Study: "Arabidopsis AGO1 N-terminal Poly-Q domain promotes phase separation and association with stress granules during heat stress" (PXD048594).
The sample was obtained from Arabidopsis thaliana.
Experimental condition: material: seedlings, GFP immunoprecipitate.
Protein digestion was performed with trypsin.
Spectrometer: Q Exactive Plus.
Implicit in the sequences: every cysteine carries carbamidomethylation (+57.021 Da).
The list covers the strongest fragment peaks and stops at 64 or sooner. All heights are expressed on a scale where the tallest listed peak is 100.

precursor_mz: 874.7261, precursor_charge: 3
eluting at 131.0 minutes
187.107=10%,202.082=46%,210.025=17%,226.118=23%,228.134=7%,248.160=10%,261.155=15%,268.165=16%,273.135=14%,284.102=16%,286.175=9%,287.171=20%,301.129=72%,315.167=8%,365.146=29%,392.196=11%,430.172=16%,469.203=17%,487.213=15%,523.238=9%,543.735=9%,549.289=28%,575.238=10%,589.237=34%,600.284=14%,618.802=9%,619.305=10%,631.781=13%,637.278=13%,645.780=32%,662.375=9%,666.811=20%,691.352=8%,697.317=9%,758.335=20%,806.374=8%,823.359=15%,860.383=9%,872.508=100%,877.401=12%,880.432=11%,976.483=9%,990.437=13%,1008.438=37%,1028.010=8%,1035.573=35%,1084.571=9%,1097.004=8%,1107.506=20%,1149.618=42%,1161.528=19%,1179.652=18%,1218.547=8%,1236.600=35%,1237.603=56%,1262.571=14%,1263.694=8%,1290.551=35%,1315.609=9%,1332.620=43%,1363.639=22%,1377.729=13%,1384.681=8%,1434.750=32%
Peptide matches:
- YHESGREGTCLPQVGQWNMMNK (confidence 99%)
Modified residues: only the fixed ones
Elemental formula: C110H168N34O35S3
Monoisotopic mass: 2621.1573 Da
Backbone bonds with an ion: 11 of 21
Measured neutral mass: 2621.156 Da
Order not shown by the fragments: Y1-H2, S4-C10, P12-Q13, G15-Q16, N21-K22
Explained peaks: b2 (301.13), y11 (1332.62), y8 (1008.44), b11 (1290.55), b10 2+ (589.24), b11 2+ (645.78), y11 2+ (666.81), y9 (1107.51), b13 2+ (758.34), y20 2+ (1161.53), b3 (430.17), y6 (823.36), y2 (261.16), a2 (273.14), y5 (637.28), y3 (392.20), y4 (523.24), y19 2+ (1097.00), y10-NH3 (1218.55)
Looks chimeric with: SGGLGDLNYPLISDVTK (2+, m/z 874.96): b3 (202.08), y2 (248.16), b4 (315.17), b6 (487.21), y5 (549.29), y6 (662.38), y8 (872.51), b9 (877.40), y9 (1035.57), y10 (1149.62), y12 (1377.73), y13 (1434.75)